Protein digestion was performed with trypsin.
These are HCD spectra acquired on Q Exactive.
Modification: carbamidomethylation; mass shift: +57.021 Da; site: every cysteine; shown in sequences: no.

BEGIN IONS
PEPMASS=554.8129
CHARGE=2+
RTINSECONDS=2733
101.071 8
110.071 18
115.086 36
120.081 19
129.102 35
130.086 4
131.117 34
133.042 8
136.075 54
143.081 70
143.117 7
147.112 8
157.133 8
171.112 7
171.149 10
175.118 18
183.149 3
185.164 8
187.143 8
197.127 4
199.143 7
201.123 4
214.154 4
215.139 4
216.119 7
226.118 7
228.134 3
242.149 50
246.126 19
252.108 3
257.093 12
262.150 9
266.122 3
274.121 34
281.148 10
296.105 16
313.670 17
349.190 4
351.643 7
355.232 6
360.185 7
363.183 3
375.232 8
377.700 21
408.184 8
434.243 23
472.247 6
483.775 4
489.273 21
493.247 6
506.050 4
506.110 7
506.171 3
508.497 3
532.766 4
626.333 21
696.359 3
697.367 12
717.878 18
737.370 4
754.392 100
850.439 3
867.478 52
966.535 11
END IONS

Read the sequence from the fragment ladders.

In neutral form, the 2+ precursor at m/z 554.8129 has a mass of 1107.611 Da.

y ions, from the C-terminus, starting at water plus a proton (19.018):
y1 175.118: +156.100 = R
y2 262.150: +87.032 = S
y3 375.232: +113.082 = L/I
y4 489.273: +114.041 = N
y5 626.333: +137.060 = H
y6 697.367: +71.034 = A
y7 754.392: +57.025 = G
y8 867.478: +113.086 = L/I
y9 966.535: +99.057 = V
The last y ion falls 142.08 short of MH+, which corresponds to maybe A + A

b-ion series, N-terminus onward, starting at 1.007 (a proton):
b 143.081: +142.074 = maybe A + A
b 242.149: +99.068 = V
b 355.232: +113.083 = L/I

Result: <gap 142.074>VLGAHNLSR, incomplete where a mass is shown. Leu and Ile weigh the same, so both are written L.

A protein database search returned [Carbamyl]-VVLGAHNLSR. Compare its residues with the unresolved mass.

The gap of 142.074 is [Carbamyl]-V, calculated 142.074.
Calculated mass 1107.615 Da; observed 1107.611 Da.

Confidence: 0.90
Fragment ions: H immonium 110.071, a(1) 115.086, b(1) 143.081, int. LG-CO 143.117, int. LG 171.112, y(1) 175.118, int. LS 201.123, a(2) 214.154, int. NL 228.134, b(2) 242.149, int. HN 252.108, y(2) 262.150, int. GAH 266.122, y(5) 2+ 313.670, y(6) 2+ 349.190, b(3) 355.232, y(3) 375.232, y(7) 2+ 377.700, y(8) 2+ 434.243, y(4)-NH3 472.247, y(9) 2+ 483.775, y(4) 489.273, y(5) 626.333, y(6) 697.367, y(7)-NH3 737.370, y(7) 754.392, y(8) 867.478, y(9) 966.535